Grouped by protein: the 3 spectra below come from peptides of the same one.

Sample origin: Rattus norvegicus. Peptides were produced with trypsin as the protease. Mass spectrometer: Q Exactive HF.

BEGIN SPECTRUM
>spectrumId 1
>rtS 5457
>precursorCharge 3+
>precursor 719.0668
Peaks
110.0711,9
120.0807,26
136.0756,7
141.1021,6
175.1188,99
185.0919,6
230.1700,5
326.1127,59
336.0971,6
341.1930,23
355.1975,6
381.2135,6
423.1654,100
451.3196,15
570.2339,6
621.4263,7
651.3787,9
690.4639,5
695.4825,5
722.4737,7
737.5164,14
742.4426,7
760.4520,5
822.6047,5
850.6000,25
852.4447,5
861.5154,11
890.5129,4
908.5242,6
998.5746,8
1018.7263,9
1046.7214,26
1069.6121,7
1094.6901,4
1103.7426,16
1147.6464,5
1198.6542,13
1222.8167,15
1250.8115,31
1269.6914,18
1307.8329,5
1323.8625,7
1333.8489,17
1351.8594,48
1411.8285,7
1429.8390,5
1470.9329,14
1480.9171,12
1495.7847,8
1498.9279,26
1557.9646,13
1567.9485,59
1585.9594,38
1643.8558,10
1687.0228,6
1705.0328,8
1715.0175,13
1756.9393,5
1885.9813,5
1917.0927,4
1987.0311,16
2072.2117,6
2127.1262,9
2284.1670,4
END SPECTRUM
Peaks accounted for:
175.1188: y1 +R
326.1127: y2 +C(+47.98)
423.1654: y3 +P
570.2339: y4 +F
737.5164: b1 +(+304.21)-K(+304.21)
850.6000: b2 +L
1046.7214: b4 +PV
1103.7426: b5 +G
1250.8115: b6 +F
1351.8594: b7 +T
1498.9279: b8 +F
1585.9594: b9 +S
1333.8489: b7-H2O
1480.9171: b8-H2O
1567.9485: b9-H2O
1715.0175: b10-H2O
822.6047: a2
1018.7263: a4
1222.8167: a6
1323.8625: a7
1470.9329: a8
1557.9646: a9
120.0807: F immonium
Peptide matches:
1) (+304.21)-K(+304.21)LPVGFTFSFPC(+47.98)R (90%)

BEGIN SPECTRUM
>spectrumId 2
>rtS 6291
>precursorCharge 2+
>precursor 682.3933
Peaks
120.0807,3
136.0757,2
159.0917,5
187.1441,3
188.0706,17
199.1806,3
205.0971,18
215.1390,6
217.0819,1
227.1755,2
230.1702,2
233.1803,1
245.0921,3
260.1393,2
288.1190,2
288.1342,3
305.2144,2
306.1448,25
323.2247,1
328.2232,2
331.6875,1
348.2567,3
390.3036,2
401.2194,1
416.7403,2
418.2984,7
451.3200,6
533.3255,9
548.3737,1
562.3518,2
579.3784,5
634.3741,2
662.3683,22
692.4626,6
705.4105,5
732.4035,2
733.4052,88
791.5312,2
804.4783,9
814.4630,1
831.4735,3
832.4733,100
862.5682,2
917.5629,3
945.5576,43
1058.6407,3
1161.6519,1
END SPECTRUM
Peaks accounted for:
205.0971: y1 +W
306.1448: y2 +T
418.2984: b1 +(+304.21)-I
533.3255: b2 +D
662.3683: b3 +E
733.4052: b4 +A
832.4733: b5 +V
945.5576: b6 +L
1058.6407: b7 +I
288.1342: y2-H2O
401.2194: y3-H2O
814.4630: b5-H2O
390.3036: a1
634.3741: a3
705.4105: a4
804.4783: a5
917.5629: a6
187.1441: int(IT-CO)
199.1806: int(LI-CO)
215.1390: int(IT)
227.1755: int(LI)
328.2232: int(LIT)
159.0917: W immonium
305.2144: intact tag
Peptide matches:
1) (+304.21)-IDEAVLITW (99%)

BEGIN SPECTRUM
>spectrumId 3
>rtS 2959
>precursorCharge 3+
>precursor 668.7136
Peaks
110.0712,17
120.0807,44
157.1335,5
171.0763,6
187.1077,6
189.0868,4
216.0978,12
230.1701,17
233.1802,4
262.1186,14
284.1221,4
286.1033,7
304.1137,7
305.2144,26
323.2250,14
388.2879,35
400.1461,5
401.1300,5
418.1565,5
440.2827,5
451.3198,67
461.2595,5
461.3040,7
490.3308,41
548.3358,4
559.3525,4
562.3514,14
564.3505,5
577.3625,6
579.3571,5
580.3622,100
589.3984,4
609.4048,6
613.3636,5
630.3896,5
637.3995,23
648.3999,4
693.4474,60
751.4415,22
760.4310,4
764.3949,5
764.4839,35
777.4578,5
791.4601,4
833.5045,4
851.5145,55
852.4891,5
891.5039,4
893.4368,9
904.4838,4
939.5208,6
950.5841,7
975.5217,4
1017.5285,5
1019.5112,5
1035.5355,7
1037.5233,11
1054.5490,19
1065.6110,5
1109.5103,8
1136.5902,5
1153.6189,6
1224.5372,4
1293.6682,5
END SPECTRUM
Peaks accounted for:
451.3198: y1 +K(+304.21)
580.3622: y2 +E
693.4474: y3 +I
764.4839: y4 +A
851.5145: y5 +S
950.5841: y6 +V
1065.6110: y7 +D
490.3308: b2 +GK(+304.21)
637.3995: b3 +F
751.4415: b4 +N
852.4891: b5 +T
939.5208: b6 +S
1054.5490: b7 +D
1153.6189: b8 +V
562.3514: y2-H2O
833.5045: y5-H2O
461.2595: b6-H2O++
1037.5233: b7-NH3
1136.5902: b8-NH3
1293.6682: b10-H2O
609.4048: a3
171.0763: int(TS-H2O)
187.1077: int(VS)
189.0868: int(TS)
216.0978: int(NT)
262.1186: int(FN)
286.1033: int(TSD-H2O)
304.1137: int(TSD)
418.1565: int(NTSD)
120.0807: F immonium
305.2144: intact tag
Peptide matches:
1) GK(+304.21)FNTSDVSAIEK(+304.21) (99%)

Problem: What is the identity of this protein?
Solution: Hexokinase-1 (Hk1, P05708).

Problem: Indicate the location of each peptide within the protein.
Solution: KLPVGFTFSFPCR (147-159), IDEAVLITW (163-171), GKFNTSDVSAIEK (332-344).

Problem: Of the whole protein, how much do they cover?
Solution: Coverage = 35/918 residues = 4%.